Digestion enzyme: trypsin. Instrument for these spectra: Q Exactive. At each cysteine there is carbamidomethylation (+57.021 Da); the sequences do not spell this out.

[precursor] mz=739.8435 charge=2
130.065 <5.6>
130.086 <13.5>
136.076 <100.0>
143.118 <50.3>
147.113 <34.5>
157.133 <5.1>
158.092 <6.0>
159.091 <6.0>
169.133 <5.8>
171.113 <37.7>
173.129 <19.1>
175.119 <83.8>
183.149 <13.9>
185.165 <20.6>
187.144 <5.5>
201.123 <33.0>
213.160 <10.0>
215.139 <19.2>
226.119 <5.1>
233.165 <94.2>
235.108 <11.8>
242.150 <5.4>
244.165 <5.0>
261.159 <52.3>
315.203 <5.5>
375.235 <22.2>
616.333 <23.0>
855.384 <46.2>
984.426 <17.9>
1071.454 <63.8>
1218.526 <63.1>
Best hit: LFFSEDSYDLSR 99%
Formula: C67H95N15O23; Theoretical neutral mass: 1477.6725 Da; Precursor error: -0.1 ppm; Explained intensity: 69%; Order not shown by the fragments: L1-F2, D6-D9, L10-S11
Annotated peaks: 175.119 -> y1 | 375.235 -> y3 | 855.384 -> y7 | 984.426 -> y8 | 1071.454 -> y9 | 1218.526 -> y10 | 261.159 -> b2 | 158.092 -> y1-NH3 | 233.165 -> a2 | 173.129 -> internal LS-CO | 201.123 -> internal LS | 235.108 -> internal FS | 136.076 -> Imm-Y